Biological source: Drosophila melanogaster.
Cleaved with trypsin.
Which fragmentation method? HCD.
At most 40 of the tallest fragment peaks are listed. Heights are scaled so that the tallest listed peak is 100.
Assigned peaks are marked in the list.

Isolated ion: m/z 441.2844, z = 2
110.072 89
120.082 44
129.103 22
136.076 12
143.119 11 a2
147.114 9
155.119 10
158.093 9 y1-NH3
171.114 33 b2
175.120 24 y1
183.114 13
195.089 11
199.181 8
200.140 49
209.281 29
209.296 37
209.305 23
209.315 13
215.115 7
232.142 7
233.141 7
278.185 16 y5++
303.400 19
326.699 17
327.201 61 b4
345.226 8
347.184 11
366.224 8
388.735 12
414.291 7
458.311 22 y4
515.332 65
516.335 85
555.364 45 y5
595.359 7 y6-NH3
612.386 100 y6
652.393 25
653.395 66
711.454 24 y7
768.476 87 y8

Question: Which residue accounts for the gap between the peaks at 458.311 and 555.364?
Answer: The spacing of 97.053 matches proline (P), whose residue mass is 97.053.

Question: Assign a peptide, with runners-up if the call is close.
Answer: IGVGPGILR
Estimated confidence: secure, 99%

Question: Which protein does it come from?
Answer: FAD-dependent oxidoreductase domain-containing protein 1 homolog (l(2)37Bb, Q9VJ10), residues 335 to 343.

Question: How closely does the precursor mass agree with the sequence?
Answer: The mass error is +5.5 ppm, as the calculated m/z is 441.2820.